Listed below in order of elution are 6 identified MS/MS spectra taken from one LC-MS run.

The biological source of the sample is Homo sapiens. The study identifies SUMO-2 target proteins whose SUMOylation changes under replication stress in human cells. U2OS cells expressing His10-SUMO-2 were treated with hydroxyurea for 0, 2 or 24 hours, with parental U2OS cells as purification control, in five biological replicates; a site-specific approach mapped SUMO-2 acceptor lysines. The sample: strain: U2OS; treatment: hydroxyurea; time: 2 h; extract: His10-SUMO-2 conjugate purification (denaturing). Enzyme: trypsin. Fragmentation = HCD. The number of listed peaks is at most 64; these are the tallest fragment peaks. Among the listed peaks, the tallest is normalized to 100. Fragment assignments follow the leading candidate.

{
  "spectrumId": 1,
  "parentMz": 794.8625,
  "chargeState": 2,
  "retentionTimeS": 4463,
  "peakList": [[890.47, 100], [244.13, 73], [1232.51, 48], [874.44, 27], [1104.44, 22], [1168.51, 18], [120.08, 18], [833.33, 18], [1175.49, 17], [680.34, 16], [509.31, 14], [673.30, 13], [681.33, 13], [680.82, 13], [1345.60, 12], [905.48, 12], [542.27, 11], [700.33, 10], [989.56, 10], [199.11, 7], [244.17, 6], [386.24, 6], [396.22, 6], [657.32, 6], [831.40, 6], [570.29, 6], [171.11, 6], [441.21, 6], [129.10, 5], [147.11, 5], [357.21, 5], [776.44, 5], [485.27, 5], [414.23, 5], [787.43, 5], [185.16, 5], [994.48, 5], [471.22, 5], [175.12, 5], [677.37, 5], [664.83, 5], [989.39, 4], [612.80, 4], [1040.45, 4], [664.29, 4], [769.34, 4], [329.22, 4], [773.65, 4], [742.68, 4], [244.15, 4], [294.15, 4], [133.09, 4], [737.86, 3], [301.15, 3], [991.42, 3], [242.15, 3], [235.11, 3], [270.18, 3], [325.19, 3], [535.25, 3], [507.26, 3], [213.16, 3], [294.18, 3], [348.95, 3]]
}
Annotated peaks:
244.13 → b3
1232.51 → y11
1104.44 → y9
1168.51 → y11-CH4SO
120.08 → immonium F
833.33 → y6
1175.49 → y10
673.30 → y5
1345.60 → y12
542.27 → y4
386.24 → a5
396.22 → b5-H2O
657.32 → b8
171.11 → LG internal
441.21 → y3
129.10 → y1-H2O
147.11 → y1
357.21 → b4
485.27 → b6
414.23 → b5
185.16 → VL-CO internal
1040.45 → y9-CH4SO
664.29 → y12-H2O^2+
769.34 → y6-CH4SO
329.22 → a4
294.15 → y2
242.15 → LGA internal
270.18 → GVL internal
213.16 → VL internal
Call: SGVLGADGVC[Carbamidomethyl]MTFM[Oxidation]K (99%)
Formula: C66H109N17O22S3
From protein: Integrator complex subunit 3 (INTS3, Q68E01)
Location: 155-169
Residues whose order the peaks leave open: S1-V3, D7-G8

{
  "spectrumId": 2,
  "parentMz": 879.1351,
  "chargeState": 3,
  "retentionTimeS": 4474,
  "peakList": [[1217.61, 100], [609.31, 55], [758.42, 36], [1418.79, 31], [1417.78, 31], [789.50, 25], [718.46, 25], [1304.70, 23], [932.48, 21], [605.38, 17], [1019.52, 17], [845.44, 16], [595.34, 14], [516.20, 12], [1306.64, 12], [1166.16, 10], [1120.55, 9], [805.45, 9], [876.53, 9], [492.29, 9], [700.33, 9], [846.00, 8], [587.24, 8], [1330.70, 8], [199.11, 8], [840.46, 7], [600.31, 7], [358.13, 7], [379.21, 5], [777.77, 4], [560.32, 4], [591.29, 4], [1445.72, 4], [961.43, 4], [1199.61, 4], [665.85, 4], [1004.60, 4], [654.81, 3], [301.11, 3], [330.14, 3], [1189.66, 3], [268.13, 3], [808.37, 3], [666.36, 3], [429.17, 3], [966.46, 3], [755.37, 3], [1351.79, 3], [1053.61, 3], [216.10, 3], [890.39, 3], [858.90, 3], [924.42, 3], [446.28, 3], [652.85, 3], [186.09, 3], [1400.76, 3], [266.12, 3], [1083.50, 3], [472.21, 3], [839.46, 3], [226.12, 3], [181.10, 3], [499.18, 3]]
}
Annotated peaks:
1217.61 → y12
609.31 → y12^2+
758.42 → y7
1418.79 → b13 13C
1417.78 → b13
789.50 → b7
718.46 → b6
1304.70 → b12
932.48 → y9
605.38 → b5
1019.52 → y10
845.44 → y8
595.34 → b11^2+
1120.55 → y11
876.53 → b8
492.29 → b4
1330.70 → y13
199.11 → PT internal
600.31 → y12-H2O^2+
379.21 → b3
1445.72 → y14
1199.61 → y12-H2O
665.85 → y13^2+
1004.60 → b9
301.11 → NAD internal
330.14 → SQN internal
1189.66 → b11
429.17 → QNAD internal
216.10 → SQ internal
446.28 → y4
652.85 → b12^2+
186.09 → NA internal
1400.76 → b13-NH3
266.12 → b2
181.10 → PT-H2O internal
Call: HQILLLASQNADLPTSSSPSQGTLR picked at isotope +1 (90%)
Formula: C112H188N34O39
From protein: Sal-like protein 1 (SALL1, Q9NSC2)
Location: 252-276
Residues whose order the peaks leave open: H1-Q2, N10-A11, P19-Q21, G22-R25

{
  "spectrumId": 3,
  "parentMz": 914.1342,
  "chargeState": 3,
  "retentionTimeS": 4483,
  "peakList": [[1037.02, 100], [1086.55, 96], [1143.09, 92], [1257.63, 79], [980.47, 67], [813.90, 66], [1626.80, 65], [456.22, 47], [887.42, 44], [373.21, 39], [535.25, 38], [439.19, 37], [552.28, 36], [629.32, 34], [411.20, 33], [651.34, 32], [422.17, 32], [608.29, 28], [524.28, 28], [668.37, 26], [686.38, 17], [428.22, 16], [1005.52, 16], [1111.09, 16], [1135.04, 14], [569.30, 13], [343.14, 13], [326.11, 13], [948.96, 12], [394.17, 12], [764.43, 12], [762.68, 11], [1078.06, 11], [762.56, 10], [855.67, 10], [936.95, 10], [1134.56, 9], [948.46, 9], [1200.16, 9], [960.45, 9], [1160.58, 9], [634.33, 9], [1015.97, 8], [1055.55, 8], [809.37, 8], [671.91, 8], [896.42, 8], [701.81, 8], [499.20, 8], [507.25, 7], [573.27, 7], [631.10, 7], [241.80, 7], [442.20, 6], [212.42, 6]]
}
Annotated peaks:
1037.02 → y19^2+
1086.55 → y20^2+
1143.09 → y21^2+
1257.63 → y11
980.47 → y18^2+
813.90 → y15^2+
1626.80 → y15
456.22 → b5
887.42 → y16^2+
373.21 → y3
439.19 → b5-NH3
552.28 → b6-NH3
629.32 → y11^2+
651.34 → b7-NH3
668.37 → b7
428.22 → a5
1111.09 → y21-CH4SO^2+
569.30 → b6
343.14 → b4
326.11 → b4-NH3
948.96 → y18-CH4SO^2+ 13C
764.43 → b8-NH3
936.95 → y17^2+
1134.56 → y21-NH3^2+
948.46 → y18-CH4SO^2+
1160.58 → y10
Call: GGNNLLVISVM[Oxidation]PGSQPSLNSEEKPEK (90%)
Formula: C116H194N32O42S
From protein: Zinc finger protein 827 (ZNF827, Q17R98)
Location: 992-1017
Residues whose order the peaks leave open: G1-N4, P12-Q15, S17-K23, P24-K26

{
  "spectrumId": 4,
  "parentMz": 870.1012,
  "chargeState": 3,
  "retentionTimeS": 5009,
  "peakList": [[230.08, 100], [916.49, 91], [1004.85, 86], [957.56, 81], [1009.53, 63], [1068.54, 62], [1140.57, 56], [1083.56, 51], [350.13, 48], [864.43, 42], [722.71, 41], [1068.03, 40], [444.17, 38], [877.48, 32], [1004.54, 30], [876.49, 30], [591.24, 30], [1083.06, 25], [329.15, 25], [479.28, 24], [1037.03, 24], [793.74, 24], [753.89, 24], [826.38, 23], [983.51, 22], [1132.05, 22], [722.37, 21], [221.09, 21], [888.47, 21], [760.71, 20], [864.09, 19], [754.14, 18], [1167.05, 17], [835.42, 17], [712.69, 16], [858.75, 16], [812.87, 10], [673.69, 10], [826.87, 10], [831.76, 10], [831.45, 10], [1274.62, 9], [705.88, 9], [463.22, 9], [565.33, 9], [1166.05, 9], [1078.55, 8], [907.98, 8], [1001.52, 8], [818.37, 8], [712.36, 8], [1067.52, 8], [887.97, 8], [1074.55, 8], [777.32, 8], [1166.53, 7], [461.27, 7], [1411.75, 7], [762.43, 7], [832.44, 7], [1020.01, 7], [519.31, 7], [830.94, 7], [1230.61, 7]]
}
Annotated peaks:
230.08 → b2
916.49 → y17^2+
957.56 → y9
1009.53 → y18^2+
1140.57 → y20^2+
1083.56 → y19^2+ 13C
864.43 → p-NH3^3+
444.17 → b4
591.24 → b5
1083.06 → y19^2+
329.15 → b3
479.28 → y9^2+
793.74 → y21^3+
1132.05 → y20-NH3^2+
760.71 → y20^3+
864.09 → p-H2O^3+
831.76 → y22^3+
705.88 → y13^2+
1166.05 → b21-H2O^2+
907.98 → y17-NH3^2+
887.97 → y16^2+
1074.55 → y19-NH3^2+
777.32 → b6
1166.53 → b21-NH3^2+
762.43 → y14^2+
519.31 → y5
Call: DNVDFWGNHLTQSHPEVLGTTIK (99%)
Formula: C116H174N32O37
From protein: Zinc finger protein 518A (ZNF518A, Q6AHZ1)
Location: 574-596
Residues whose order the peaks leave open: N8-H9, T11-H14, P15-L18, G19-K23

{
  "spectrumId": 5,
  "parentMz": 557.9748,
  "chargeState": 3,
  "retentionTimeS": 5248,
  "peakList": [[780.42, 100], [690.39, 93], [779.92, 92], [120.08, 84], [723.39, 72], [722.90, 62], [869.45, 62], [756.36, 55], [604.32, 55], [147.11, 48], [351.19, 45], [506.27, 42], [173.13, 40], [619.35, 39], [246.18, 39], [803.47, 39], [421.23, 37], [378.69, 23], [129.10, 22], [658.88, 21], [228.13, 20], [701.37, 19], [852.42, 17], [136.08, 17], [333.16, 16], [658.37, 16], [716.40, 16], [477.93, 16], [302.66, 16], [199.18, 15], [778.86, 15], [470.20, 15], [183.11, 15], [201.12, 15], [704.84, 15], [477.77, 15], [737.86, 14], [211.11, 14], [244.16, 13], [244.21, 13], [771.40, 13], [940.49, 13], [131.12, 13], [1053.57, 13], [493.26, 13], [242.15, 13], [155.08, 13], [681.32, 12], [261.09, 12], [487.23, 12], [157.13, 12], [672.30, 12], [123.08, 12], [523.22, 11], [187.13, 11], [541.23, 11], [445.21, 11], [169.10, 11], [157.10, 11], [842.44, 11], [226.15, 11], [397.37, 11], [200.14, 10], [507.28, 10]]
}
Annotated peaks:
780.42 → y13^2+ 13C
690.39 → y6
779.92 → y13^2+
723.39 → y12^2+ 13C
722.90 → y12^2+
869.45 → b7
756.36 → b6
147.11 → y1
506.27 → y4
619.35 → y5
246.18 → y2
803.47 → y7
378.69 → b6^2+
129.10 → y1-H2O
658.88 → y11^2+ 13C
228.13 → b2
852.42 → b7-NH3
658.37 → y11^2+
211.11 → b2-NH3
771.40 → y13-NH3^2+
1053.57 → b9
261.09 → ME internal
445.21 → ALME internal
200.14 → a2
Call: LNEQRDILALMEVK (99%)
Formula: C72H126N20O23S
From protein: THAP domain-containing protein 11 (THAP11, Q96EK4)
Location: 261-274
Residues whose order the peaks leave open: Q4-D6, M11-E12

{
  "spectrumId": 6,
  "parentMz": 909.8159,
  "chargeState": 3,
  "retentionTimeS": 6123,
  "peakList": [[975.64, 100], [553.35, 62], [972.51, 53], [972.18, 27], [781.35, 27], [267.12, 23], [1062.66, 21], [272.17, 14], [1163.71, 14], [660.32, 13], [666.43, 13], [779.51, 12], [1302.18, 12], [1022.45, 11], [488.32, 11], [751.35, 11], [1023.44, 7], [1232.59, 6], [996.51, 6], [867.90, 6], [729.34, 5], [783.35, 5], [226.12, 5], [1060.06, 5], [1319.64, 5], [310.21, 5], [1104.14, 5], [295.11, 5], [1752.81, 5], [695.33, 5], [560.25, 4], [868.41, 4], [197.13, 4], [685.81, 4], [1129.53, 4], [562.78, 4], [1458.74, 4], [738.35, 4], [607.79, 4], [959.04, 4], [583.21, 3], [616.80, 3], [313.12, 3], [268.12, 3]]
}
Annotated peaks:
975.64 → y9
553.35 → y5
781.35 → b7
1062.66 → y10
272.17 → y2
1163.71 → y11
660.32 → b13^2+
666.43 → y6
779.51 → y7
1022.45 → b10
488.32 → y9^2+
1232.59 → b12
867.90 → b18-H2O^2+
310.21 → PVL internal
1752.81 → b18
560.25 → b11^2+
197.13 → VP internal
738.35 → b15-H2O^2+
607.79 → b12-H2O^2+
616.80 → b12^2+
Call: [Carbamyl]-DTPTSHVPSGPLSSSATSPVLLPALPR (90%)
Formula: C119H195N33O40
From protein: Sal-like protein 1 (SALL1, Q9NSC2)
Location: 1102-1128
Residues whose order the peaks leave open: D1-V7, P8-G10, S14-A16, P19-V20, P23-L25, P26-R27